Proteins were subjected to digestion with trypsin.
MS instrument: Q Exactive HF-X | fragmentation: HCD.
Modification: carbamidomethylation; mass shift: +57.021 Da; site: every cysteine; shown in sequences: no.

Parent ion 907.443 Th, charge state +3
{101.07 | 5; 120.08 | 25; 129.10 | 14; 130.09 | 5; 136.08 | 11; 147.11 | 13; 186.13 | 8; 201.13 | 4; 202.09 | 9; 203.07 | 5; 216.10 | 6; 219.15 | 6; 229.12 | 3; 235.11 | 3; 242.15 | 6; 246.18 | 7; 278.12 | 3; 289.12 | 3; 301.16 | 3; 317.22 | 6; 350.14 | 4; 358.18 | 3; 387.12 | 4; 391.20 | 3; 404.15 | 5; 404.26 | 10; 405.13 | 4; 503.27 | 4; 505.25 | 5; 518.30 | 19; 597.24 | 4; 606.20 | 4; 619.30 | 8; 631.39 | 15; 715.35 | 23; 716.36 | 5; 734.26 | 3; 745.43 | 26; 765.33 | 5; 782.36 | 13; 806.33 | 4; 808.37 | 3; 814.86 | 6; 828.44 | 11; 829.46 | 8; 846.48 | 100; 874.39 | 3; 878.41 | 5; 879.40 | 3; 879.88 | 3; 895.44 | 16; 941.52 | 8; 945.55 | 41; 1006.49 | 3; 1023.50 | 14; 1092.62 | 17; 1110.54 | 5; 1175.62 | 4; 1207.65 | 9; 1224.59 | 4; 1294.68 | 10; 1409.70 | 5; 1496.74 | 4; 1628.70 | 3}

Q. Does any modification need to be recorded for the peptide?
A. No, none to report.

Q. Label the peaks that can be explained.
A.
y1 147.11
y2 246.18
y3 317.22
y4 404.26
y5 518.30
y6 631.39
y7 745.43
y8 846.48
y9 945.55
y10 1092.62
y11 1207.65
y12 1294.68
y13 1409.70
y14 1496.74
b2 186.13
b3 301.16
b4 358.18
b5 505.25
b6 619.30
b7 782.36
b8 895.44
b9 1023.50
b10 1110.54
b11 1224.59
b15 1628.70
b15++ 814.86
y1-H2O 129.10
y1-NH3 130.09
y8-NH3 829.46
b7-NH3 765.33
b8-NH3 878.41
b16-NH3++ 879.88
int(VT) 201.13
int(SN) 202.09
int(SD) 203.07
int(QS) 216.10
int(LQ) 242.15
int(NY) 278.12
int(SNS) 289.12
int(SDF) 350.14
int(NYL) 391.20
int(SNSD) 404.15
int(SDSD) 405.13
imm(Q) 101.07
imm(F) 120.08
imm(Y) 136.08

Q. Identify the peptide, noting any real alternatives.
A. GKDGFNYLQSNSDSDFVTNLNSAVK
Certainty: 99%
Not ruled out: none found
Probably co-isolated: AQGALKNEANAEGYESFIIPDDVGGR/3 at m/z 907.79, with y7 715.35, y8 828.44, y9 941.52, y11 1175.62